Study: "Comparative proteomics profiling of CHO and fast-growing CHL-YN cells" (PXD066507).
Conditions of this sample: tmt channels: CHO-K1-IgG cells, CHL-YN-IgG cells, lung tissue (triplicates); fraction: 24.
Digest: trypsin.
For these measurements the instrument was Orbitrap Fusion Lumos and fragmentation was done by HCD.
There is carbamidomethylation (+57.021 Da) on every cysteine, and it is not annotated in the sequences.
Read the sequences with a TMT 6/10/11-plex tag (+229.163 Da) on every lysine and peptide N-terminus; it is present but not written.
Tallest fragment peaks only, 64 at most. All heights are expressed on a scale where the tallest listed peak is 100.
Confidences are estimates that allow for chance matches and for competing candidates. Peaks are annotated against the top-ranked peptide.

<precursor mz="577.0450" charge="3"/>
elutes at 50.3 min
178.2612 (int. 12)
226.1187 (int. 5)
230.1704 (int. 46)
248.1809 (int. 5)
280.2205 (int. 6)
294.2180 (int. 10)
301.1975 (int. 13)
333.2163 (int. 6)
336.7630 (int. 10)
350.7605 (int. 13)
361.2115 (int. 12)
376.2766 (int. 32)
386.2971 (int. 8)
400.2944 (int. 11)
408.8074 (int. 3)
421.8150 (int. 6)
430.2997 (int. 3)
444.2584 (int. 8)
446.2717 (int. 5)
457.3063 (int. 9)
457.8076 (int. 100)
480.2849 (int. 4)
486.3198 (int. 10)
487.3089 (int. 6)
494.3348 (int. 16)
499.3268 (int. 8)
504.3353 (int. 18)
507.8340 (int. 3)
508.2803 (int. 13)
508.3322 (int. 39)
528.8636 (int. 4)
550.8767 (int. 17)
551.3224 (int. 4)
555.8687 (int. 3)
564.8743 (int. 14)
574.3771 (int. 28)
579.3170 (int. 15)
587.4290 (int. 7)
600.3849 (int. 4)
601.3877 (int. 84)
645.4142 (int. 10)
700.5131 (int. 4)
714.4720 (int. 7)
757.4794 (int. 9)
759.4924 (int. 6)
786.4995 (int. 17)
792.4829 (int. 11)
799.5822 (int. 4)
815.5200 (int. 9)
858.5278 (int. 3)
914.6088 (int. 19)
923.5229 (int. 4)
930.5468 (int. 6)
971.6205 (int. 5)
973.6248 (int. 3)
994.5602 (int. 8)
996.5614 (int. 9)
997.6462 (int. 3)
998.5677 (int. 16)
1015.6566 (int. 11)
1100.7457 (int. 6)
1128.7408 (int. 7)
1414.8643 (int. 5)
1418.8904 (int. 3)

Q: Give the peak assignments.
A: 457.8076: b4++; 601.3877: y3; 230.1704: tag ion; 508.3322: b5++; 376.2766: y1; 914.6088: b4; 504.3353: y2; 564.8743: b6++; 301.1975: y3++; 350.7605: b2++; 1015.6566: b5; 400.2944: b3++; 294.2180: b1++; 815.5200: y5; 499.3268: b5-H2O++; 1128.7408: b6; 587.4290: b1; 714.4720: y4; 487.3089: y2-NH3; 930.5468: y6; 1100.7457: a6; 226.1187: int PQ; 799.5822: b3; 700.5131: b2; 555.8687: b6-H2O++; 997.6462: b5-H2O

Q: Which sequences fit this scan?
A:
1. KLVDTLPQK - firm, 99%

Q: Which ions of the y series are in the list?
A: y1, y2, y3, y4, y5 and y6.

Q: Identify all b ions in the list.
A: b1, b2, b3, b4, b5 and b6.

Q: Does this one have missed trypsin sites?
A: Missed cleavage count: 1; located after K1.